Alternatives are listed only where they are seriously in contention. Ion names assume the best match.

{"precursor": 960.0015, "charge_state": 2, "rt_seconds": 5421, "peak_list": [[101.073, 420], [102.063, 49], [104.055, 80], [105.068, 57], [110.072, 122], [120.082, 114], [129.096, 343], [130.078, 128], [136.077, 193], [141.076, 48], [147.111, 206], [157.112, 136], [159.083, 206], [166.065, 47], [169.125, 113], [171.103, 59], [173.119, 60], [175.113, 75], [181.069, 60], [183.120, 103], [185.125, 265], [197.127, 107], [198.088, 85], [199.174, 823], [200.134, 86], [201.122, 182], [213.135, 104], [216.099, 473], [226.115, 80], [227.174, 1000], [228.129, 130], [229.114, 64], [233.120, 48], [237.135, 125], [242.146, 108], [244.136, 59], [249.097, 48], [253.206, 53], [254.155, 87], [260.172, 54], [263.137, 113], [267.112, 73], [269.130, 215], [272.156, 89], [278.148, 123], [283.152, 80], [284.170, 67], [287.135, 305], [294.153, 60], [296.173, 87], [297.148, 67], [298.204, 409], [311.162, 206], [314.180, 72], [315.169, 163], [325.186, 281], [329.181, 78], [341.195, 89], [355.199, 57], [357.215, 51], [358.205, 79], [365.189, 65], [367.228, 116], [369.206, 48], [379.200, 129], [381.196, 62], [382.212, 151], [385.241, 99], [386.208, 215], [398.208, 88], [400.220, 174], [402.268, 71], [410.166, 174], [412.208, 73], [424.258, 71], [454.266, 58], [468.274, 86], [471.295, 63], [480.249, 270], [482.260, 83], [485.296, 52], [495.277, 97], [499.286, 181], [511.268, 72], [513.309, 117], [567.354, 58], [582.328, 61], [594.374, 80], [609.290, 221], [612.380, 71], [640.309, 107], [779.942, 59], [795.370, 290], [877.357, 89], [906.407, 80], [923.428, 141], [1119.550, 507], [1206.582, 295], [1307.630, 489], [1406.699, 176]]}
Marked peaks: [(147.111, "y1"), (278.148, "y2"), (379.200, "y3"), (480.249, "y4"), (609.290, "y5"), (795.370, "y6"), (923.428, "y7"), (1119.550, "y9"), (1206.582, "y10"), (1307.630, "y11"), (1406.699, "y12"), (227.174, "b2"), (385.241, "b4"), (513.309, "b5"), (906.407, "y7-NH3"), (367.228, "b4-H2O"), (287.135, "ASQ internal"), (315.169, "SQV internal"), (325.186, "PVQ internal"), (329.181, "QVT internal"), (400.220, "LASQ internal"), (511.268, "PVQW internal"), (640.309, "PVQWE internal"), (104.055, "immonium M")]
Proposed sequence: ILASQVTSPVQWETTMK
Match probability: 99%
Other candidates: nothing close
Chemical formula: C85H139N21O27S
Mass error: +0.8 ppm
Explained intensity: 38%
Cleavages seen: 13 of 16
Measured neutral mass: 1917.988 Da

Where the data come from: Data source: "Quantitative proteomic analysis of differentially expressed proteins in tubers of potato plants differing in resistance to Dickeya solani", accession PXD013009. The sample material stems from Solanum tuberosum. Conditions of this sample: material: tuber tissue. Digestion protease: trypsin. Recorded on Q Exactive.